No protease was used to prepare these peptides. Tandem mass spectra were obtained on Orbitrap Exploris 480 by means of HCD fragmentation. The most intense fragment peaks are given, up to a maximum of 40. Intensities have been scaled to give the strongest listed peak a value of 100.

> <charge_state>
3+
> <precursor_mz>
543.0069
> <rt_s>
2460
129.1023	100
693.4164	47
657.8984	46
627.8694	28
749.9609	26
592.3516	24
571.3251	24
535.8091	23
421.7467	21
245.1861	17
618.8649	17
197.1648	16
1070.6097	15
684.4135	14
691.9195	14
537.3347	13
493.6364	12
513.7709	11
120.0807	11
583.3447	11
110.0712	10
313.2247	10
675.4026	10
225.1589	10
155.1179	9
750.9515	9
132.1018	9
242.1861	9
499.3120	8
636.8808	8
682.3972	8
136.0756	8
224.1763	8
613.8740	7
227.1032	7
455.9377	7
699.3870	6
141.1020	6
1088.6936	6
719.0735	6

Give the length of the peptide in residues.
It has 14 residues.

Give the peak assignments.
y1 132.1018 | y2 245.1861 | y9 1088.6936 | y11++ 657.8984 | y12++ 693.4164 | y13++ 749.9609 | b2 242.1861 | b3 313.2247 | b11++ 627.8694 | b12++ 691.9195 | y12-H2O++ 684.4135 | b2-H2O 224.1763 | b2-NH3 225.1589 | b11-H2O++ 618.8649 | prec-NH3+++ 537.3347 | internal PE 227.1032 | imm. F 120.0807

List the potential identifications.
KLAPEFAKRNVKLI
Match confidence: 0.99

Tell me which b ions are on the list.
b2, b3, b11 and b12.

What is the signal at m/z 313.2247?
Identity of m/z 313.2247: b3 - the first 3 residues (KLA), charge 1+.

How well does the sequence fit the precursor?
Error in ppm: +0.5 (calculated m/z 543.0066).

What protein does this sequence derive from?
Peroxiredoxin-6 (PRDX6, P30041, Homo sapiens), residues 56 to 69.